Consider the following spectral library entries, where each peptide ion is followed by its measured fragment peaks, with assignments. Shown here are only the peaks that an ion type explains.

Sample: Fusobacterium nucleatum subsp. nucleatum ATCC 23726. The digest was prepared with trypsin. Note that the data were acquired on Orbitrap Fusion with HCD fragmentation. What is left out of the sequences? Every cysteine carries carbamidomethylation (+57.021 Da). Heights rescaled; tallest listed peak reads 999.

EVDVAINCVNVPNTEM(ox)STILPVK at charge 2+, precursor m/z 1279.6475
peak 201.124 / 119 (a2)
peak 211.110 / 117 (b2-18)
peak 286.142 / 189 (internal-DVA)
peak 299.171 / 89 (internal-AIN)
peak 314.173 / 121 (internal-VDV)
peak 326.136 / 372 (b3-18)
peak 343.235 / 576 (y3)
peak 344.146 / 397 (b3)
peak 374.148 / 207 (internal-NCV)
peak 388.168 / 119 (internal-INC)
peak 399.224 / 150 (internal-DVAI)
peak 425.206 / 304 (b4-18)
peak 443.212 / 277 (b4)
peak 456.320 / 267 (y4)
peak 486.260 / 134 (a5)
peak 488.196 / 179 (internal-NCVN)
peak 496.238 / 308 (b5-18)
peak 514.253 / 462 (b5)
peak 627.326 / 207 (b6)
peak 901.418 / 141 (b8)
peak 904.516 / 104 (y8)
peak 909.457 / 82 (y16^2)
peak 1195.562 / 103 (b11-18)
peak 1281.702 / 984 (y12-64)
peak 1345.700 / 999 (y12)
peak 1494.826 / 165 (y14-64)
peak 1558.830 / 152 (y14)
Match confidence: secure

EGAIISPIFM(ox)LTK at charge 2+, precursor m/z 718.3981
peak 147.112 / 39 (y1)
peak 157.133 / 97 (internal-AI-28)
peak 169.061 / 68 (b2-18)
peak 183.149 / 50 (internal-PI-28)
peak 185.128 / 32 (internal-AI)
peak 187.071 / 276 (b2)
peak 199.181 / 94 (internal-II-28)
peak 201.123 / 55 (internal-IS)
peak 211.144 / 57 (internal-PI)
peak 227.176 / 40 (internal-II)
peak 230.114 / 61 (a3)
peak 240.099 / 194 (b3-18)
peak 242.151 / 89 (internal-GAI)
peak 248.161 / 57 (y2)
peak 258.109 / 999 (b3)
peak 295.112 / 62 (internal-FM(ox))
peak 298.178 / 70 (internal-ISP)
peak 343.199 / 339 (a4)
peak 353.183 / 186 (b4-18)
peak 358.214 / 74 (internal-PIF)
peak 361.246 / 63 (y3)
peak 371.194 / 328 (b4)
peak 408.196 / 41 (internal-IFM(ox))
peak 433.249 / 62 (y7^2)
peak 444.283 / 105 (y4-64)
peak 505.251 / 94 (internal-PIFM(ox))
peak 508.284 / 121 (y4)
peak 553.303 / 33 (b6-18)
peak 591.352 / 183 (y5-64)
peak 618.334 / 64 (internal-PIFM(ox)L)
peak 655.355 / 201 (y5)
peak 768.433 / 39 (y6)
peak 801.490 / 397 (y7-64)
peak 865.488 / 423 (y7)
peak 888.523 / 551 (y8-64)
peak 934.512 / 35 (y8-18)
peak 952.520 / 544 (y8)
peak 1001.608 / 313 (y9-64)
peak 1065.604 / 292 (y9)
Match confidence: secure

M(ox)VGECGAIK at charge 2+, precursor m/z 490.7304
peak 129.102 / 520 (y1-18)
peak 130.086 / 226 (y1-17)
peak 147.113 / 581 (y1)
peak 183.111 / 83 (b2-64)
peak 219.117 / 999 (a2)
peak 247.109 / 89 (b2)
peak 260.200 / 162 (y2)
peak 388.256 / 155 (y4)
peak 458.734 / 102 (parent-64^2)
peak 548.286 / 182 (y5)
peak 734.356 / 750 (y7)
peak 833.415 / 156 (y8)
Match confidence: secure

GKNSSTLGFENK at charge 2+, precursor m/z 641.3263
peak 120.081 / 83 (imm F)
peak 129.102 / 999 (y1-18)
peak 130.087 / 102 (y1-17)
peak 147.113 / 191 (y1)
peak 169.097 / 189 (b2-17)
peak 186.124 / 312 (b2)
peak 244.132 / 94 (y2-17)
peak 261.155 / 199 (y2)
peak 300.171 / 69 (b3)
peak 390.203 / 109 (y3)
peak 537.264 / 95 (y4)
peak 594.291 / 218 (y5)
peak 707.374 / 126 (y6)
peak 895.463 / 132 (y8)
peak 982.479 / 164 (y9)
peak 1079.483 / 81 (y10-17)
peak 1096.522 / 202 (y10)
Match confidence: secure